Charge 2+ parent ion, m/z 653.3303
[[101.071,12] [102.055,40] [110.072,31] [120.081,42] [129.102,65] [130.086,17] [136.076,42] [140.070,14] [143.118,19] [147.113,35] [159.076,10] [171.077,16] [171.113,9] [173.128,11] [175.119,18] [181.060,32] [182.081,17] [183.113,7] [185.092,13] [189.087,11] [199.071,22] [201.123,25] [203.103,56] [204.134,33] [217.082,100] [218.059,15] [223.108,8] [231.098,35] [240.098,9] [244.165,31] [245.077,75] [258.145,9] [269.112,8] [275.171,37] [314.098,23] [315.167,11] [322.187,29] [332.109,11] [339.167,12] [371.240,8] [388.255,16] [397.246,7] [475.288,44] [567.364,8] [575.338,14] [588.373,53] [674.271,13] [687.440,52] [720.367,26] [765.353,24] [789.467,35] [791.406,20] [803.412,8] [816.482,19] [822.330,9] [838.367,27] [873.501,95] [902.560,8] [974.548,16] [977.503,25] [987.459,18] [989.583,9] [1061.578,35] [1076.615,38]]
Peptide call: DESTGEVLSLAGK - high
Modifications: none; Molecular formula: C54H92N14O23; Error: +0.1 ppm; Cleavages seen: 11 of 12; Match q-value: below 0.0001; Organism: Schistosoma mansoni
Fragment ions: 102.055: imm E, 129.102: y1-H2O+, 130.086: y1-NH3+, 147.113: y1+, 159.076: int. TG, 171.077: int. ST-H2O, 173.128: int. LS-CO, 183.113: int. LS-H2O, 189.087: int. ST, 201.123: int. LS, 204.134: y2+, 217.082: a2+, 245.077: b2+, 258.145: y3-NH3+, 275.171: y3+, 314.098: b3-H2O+, 332.109: b3+, 388.255: y4+, 475.288: y5+, 588.373: y6+, 687.440: y7+, 816.482: y8+, 873.501: y9+, 974.548: y10+, 1061.578: y11+

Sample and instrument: Taxon: Schistosoma mansoni. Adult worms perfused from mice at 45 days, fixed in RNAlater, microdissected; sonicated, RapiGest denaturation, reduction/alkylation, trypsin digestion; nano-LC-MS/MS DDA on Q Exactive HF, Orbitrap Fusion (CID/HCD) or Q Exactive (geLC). Sample details: material: esophageal fragment; time: adult, 45 days after mouse infection. Enzymatic digestion was performed using trypsin.